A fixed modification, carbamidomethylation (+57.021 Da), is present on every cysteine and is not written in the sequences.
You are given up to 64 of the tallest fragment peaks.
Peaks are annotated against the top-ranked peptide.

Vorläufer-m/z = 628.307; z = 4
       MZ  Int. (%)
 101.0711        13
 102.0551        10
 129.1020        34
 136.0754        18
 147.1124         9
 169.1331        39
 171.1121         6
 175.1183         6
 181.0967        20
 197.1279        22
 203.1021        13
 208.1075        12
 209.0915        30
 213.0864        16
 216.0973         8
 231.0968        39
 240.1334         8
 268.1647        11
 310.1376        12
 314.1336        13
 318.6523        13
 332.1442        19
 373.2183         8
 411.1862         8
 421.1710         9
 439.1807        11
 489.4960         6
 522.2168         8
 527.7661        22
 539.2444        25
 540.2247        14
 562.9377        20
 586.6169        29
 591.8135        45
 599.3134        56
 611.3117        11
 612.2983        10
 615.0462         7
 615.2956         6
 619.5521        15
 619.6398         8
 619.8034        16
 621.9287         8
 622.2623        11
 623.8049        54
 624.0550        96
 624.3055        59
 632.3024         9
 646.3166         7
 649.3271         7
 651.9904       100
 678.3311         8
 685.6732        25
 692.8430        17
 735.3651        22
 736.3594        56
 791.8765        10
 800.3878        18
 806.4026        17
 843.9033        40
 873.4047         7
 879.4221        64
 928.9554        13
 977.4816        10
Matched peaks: 175.1183 y1 +R, 373.2183 y3 +TP, 599.3134 y5 +PE, 527.7661 y9 2+, 591.8135 y10 2+ +K, 649.3271 y11 2+ +D, 692.8430 y12 2+ +S, 736.3594 y13 2+ +S, 800.3878 y14 2+ +Q, 843.9033 y15 2+ +S, 562.9377 y15 3+, 879.4221 y16 2+ +A, 586.6169 y16 3+, 928.9554 y17 2+ +V, 619.6398 y17 3+, 977.4816 y18 2+ +P, 651.9904 y18 3+, 685.6732 y19 3+ +T, 791.8765 y14-NH3 2+, 208.1075 b2-H2O, 209.0915 b2-NH3, 310.1376 b3-NH3, 439.1807 b4-NH3, 539.2444 b5-H2O, 540.2247 b5-NH3, 735.3651 b7-H2O, 806.4026 b8-H2O, 101.0711 a1, 623.8049 prec-H2O 4+, 624.0550 prec-NH3 4+, 169.1331 PV-CO internal, 171.1121 VA internal, 197.1279 PV internal, 203.1021 TE-CO internal, 213.0864 DP internal, 216.0973 SQ internal, 231.0968 TE internal, 268.1647 PVA internal, 314.1336 TET-H2O internal, 332.1442 TET internal, 102.0551 imm. E, 624.3055 prec-NH3 4+ 13C
Assignment: QPTETPVASQSSDKPSRDPETPR (confident, 99%)
Elemental formula: C103H168N32O41
Monoisotopic mass: 2509.2045 Da
Intensity explained: 82%
Bonds covered: 14 of 22
Source protein: Cell division cycle-associated protein 3 (CDCA3, Q99618)
Protein positions: 157-179
Species: Homo sapiens

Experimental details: Derived from Homo sapiens. The sample: method: strong cation exchange fractionation; extract: strong cation exchange peptide fraction; fraction: SCX fraction 4. The peptides result from digestion with trypsin. Fragment ions were generated by HCD.